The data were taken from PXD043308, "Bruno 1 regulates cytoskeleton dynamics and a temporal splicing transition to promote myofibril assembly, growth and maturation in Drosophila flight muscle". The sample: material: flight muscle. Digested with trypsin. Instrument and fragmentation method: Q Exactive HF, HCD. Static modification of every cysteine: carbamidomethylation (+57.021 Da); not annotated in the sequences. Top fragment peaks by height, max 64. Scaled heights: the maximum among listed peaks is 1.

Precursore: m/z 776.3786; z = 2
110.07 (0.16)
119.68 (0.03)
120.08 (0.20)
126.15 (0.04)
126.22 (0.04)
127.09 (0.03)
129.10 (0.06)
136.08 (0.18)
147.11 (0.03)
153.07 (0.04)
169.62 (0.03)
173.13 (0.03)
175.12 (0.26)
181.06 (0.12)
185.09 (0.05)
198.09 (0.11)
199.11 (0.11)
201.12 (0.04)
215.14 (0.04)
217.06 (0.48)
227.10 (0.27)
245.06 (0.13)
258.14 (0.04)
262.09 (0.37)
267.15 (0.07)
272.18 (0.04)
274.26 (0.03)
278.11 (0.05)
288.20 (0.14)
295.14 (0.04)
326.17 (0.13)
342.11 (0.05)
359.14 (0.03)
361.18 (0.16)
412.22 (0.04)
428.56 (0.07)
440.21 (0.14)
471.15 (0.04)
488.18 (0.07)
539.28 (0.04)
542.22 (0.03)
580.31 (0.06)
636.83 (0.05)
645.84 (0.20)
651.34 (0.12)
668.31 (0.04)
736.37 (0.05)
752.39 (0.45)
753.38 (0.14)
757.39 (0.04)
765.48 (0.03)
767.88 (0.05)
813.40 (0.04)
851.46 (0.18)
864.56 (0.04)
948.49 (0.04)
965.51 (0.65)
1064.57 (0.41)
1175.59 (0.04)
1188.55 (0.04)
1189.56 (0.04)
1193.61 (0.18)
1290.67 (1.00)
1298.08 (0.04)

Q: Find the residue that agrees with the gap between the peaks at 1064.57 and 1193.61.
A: The match is glutamate (E): gap 129.04, residue mass 129.04.

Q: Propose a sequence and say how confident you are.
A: M[Oxidation]NPEVNVTAYELR
Match probability: 99%

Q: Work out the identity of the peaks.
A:
- 175.12: y1
- 288.20: y2
- 580.31: y4
- 651.34: y5
- 752.39: y6
- 851.46: y7
- 965.51: y8
- 1064.57: y9
- 1193.61: y10
- 1290.67: y11
- 645.84: y11 2+
- 262.09: b2
- 359.14: b3
- 488.18: b4
- 948.49: y8-NH3
- 1175.59: y10-H2O
- 636.83: y11-H2O 2+
- 198.09: b2-CH4SO
- 245.06: b2-NH3
- 295.14: b3-CH4SO
- 342.11: b3-NH3
- 471.15: b4-NH3
- 173.13: internal-VT-CO
- 199.11: internal-PE-CO
- 201.12: internal-VT
- 227.10: internal-PE
- 326.17: internal-PEV
- 440.21: internal-NPEV
- 539.28: internal-PEVNV
- 136.08: imm(Y)

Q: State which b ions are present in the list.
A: b2, b3 and b4.